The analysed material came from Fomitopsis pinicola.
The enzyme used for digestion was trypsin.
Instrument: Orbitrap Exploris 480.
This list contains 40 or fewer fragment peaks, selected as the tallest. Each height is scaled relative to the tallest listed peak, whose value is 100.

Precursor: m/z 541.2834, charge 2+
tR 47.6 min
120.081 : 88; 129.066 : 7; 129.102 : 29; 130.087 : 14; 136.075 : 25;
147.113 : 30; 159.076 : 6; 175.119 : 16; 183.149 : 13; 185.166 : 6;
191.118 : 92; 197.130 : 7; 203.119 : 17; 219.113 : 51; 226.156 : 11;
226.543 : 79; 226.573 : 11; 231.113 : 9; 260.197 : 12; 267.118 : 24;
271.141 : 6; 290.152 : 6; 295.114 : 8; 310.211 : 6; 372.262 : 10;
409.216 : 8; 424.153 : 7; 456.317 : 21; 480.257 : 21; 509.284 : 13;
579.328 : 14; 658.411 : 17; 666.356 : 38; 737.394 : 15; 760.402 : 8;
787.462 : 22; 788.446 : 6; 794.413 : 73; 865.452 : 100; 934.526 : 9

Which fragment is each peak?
[(120.081, "imm. F"), (129.102, "y1-H2O"), (130.087, "y1-NH3"), (147.113, "y1"), (231.113, "b2-CH4SO"), (260.197, "y2"), (267.118, "a2"), (295.114, "b2"), (310.211, "internal PVI"), (424.153, "b3"), (456.317, "y4"), (509.284, "parent-CH4SO++"), (658.411, "y6"), (787.462, "y7"), (934.526, "y8")]

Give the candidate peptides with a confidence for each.
M[Oxidation]FETTPVIK (confident, 99%)
Likely also present: AFAGASVASFR/2 at m/z 542.28, with y1 175.119, b2 219.113, b3 290.152, y4 480.257, y5 579.328, y6 666.356, y7 737.394, y8 794.413, y9 865.452